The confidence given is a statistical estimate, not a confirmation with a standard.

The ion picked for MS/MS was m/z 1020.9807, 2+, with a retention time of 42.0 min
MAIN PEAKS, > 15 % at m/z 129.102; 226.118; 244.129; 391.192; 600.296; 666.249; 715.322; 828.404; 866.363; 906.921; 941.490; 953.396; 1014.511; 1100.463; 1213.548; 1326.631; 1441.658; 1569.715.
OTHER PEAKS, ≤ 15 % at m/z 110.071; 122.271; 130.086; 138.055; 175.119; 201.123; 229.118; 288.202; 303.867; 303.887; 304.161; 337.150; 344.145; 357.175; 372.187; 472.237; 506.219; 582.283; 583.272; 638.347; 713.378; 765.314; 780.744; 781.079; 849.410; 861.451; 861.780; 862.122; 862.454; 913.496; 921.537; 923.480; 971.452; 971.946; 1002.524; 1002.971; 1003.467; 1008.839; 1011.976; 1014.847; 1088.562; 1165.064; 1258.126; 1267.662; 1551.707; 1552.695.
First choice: VEDKQDLLFSTVC[Carbamidomethyl]DSER
Confidence: near certain, 99%
Modified residues: carbamidomethylation on C13; Molecular formula: C85H137N23O33S; Precursor error: -0.1 ppm; Intensity explained: 77%; Bond coverage: 15 of 16; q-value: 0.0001; From protein: Cardiomyopathy-associated protein 5 (CMYA5, Q8N3K9); Protein's organism: Homo sapiens; Order not shown by the fragments: V1-E2
Marked peaks: y1 at 175.12, a2 at 201.12, b2 at 229.12, int. DK at 244.13, y2 at 304.16, b3 at 344.15, int. QDL at 357.18, int. DKQ at 372.19, y3 at 391.19, b4 at 472.24, y4 at 506.22, b5-H2O at 582.28, b5-NH3 at 583.27, b5 at 600.30, y5 at 666.25, b6 at 715.32, y6 at 765.31, b7 at 828.40, y14²⁺ at 849.41, y7 at 866.36, y15²⁺ at 906.92, a8 at 913.50, b8-H2O at 923.48, b8 at 941.49, y8 at 953.40, p-H2O²⁺ at 1011.98, b9 at 1088.56, y9 at 1100.46, y10 at 1213.55, y11 at 1326.63, y12 at 1441.66, y13-H2O at 1551.71, y13-NH3 at 1552.70, y13 at 1569.72

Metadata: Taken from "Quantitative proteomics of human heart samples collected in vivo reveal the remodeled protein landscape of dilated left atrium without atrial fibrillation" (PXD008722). Derived from Homo sapiens. Sample conditions: material: right atrium biopsy; clinical group: mitral valve regurgitation; fraction: 12. Digestion enzyme: trypsin. Instrument and fragmentation method: Q Exactive, HCD.